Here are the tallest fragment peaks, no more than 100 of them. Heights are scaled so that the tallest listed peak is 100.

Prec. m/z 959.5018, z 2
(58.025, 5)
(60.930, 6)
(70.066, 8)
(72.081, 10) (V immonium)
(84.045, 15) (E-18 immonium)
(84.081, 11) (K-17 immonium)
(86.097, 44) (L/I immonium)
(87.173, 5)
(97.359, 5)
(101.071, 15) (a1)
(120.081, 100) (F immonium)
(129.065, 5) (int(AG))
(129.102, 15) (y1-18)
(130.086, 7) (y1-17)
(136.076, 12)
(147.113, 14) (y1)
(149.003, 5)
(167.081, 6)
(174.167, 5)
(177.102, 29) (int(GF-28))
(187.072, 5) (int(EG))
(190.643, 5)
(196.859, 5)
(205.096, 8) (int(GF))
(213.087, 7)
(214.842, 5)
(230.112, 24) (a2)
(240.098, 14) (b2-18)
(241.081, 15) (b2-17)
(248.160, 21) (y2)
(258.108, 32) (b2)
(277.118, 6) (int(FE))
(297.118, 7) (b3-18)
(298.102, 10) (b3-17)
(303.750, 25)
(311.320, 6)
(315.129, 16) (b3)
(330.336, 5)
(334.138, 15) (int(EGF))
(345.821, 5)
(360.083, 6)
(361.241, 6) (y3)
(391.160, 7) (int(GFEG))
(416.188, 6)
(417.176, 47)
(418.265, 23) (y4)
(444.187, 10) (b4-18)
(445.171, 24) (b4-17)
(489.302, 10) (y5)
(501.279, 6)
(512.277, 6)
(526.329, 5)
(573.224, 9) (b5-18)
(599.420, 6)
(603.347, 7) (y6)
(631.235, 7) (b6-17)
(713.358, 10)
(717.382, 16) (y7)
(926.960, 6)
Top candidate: QEGFEGIDILVNNAGITK
Assignment confidence: 99%
Elemental formula: C84H136N22O29 | Precursor error: +2.4 ppm | Cleavages seen: 9 of 17 | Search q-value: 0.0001

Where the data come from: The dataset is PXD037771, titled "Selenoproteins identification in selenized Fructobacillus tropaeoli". The analysed material came from Fructobacillus tropaeoli. Cell-free extract separated by SEC (Superdex 200) with ICP-MS detection of Se; main peak collected, reduced (DTT), alkylated (iodoacetamide), trypsin digested on filter; nanoLC C18 90 min gradient, Q Exactive HF MS/MS. Recorded for this sample: strain: CRL 2034; material: cell-free extract; medium: MRSf; time: 24 h growth; extract: size-exclusion chromatography selenium peak fraction, trypsin digest. Proteolysis: trypsin. Mass spectrometer Q Exactive HF, fragmentation HCD.